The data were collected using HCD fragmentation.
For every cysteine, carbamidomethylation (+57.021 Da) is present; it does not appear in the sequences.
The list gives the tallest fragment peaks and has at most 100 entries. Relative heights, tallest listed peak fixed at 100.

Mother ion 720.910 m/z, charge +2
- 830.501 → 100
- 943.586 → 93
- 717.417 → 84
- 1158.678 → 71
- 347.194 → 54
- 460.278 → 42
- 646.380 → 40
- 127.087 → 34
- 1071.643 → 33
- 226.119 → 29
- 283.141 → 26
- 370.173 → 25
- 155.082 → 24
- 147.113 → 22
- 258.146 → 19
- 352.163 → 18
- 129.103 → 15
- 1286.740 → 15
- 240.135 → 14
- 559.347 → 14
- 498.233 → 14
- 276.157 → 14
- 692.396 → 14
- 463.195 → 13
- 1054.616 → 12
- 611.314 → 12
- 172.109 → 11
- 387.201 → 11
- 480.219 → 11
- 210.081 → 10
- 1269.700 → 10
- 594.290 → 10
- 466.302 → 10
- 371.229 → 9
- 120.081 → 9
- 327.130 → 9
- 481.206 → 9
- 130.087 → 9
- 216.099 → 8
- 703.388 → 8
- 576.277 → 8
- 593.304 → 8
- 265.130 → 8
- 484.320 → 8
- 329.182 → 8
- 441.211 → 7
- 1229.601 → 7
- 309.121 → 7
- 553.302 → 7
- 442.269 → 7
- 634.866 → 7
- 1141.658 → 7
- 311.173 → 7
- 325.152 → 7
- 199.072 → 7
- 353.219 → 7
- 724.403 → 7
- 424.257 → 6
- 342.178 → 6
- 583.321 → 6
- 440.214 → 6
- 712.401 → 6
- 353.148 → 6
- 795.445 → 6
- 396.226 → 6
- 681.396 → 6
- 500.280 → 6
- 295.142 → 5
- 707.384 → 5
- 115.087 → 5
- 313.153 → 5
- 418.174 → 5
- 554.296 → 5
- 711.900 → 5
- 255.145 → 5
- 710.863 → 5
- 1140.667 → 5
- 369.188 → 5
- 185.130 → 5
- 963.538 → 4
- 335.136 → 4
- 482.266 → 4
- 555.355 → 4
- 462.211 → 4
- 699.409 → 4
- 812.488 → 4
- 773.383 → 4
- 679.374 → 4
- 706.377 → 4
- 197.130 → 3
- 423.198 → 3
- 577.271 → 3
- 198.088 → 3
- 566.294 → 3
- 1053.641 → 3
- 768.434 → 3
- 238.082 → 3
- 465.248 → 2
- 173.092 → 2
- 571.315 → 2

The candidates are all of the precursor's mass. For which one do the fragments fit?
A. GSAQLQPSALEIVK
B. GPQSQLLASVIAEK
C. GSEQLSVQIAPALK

B = GPQSQLLASVIAEK.

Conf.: very high, 99%
Annotated peaks: {"y1": 147.113, "y2": 276.157, "y3": 347.194, "y4": 460.278, "y5": 559.347, "y6": 646.380, "y7": 717.417, "y8": 830.501, "y9": 943.586, "y10": 1071.643, "y11": 1158.678, "y12": 1286.740, "y13++": 692.396, "b2": 155.082, "b3": 283.141, "b4": 370.173, "b5": 498.233, "b6": 611.314, "b7": 724.403, "b8": 795.445, "y1-H2O": 129.103, "y1-NH3": 130.087, "y2-H2O": 258.146, "y3-H2O": 329.182, "y4-H2O": 442.269, "y7-H2O": 699.409, "y8-H2O": 812.488, "y10-H2O": 1053.641, "y10-NH3": 1054.616, "y11-H2O": 1140.667, "y11-NH3": 1141.658, "y12-NH3": 1269.700, "y12-H2O++": 634.866, "b3-H2O": 265.130, "b4-H2O": 352.163, "b4-NH3": 353.148, "b5-H2O": 480.219, "b5-NH3": 481.206, "b6-H2O": 593.304, "b6-NH3": 594.290, "b10-H2O": 963.538, "a2": 127.087, "a3": 255.145, "a4": 342.178, "a6": 583.321, "prec-H2O++": 711.900, "prec-NH3++": 712.401, "int(LA)": 185.130, "int(QS-H2O)": 198.088, "int(QS)": 216.099, "int(PQ)": 226.119, "int(PQS-H2O)": 295.142, "int(PQS)": 313.153, "int(LASV)": 371.229, "int(PQSQ)": 441.211, "int(PQSQL)": 554.296}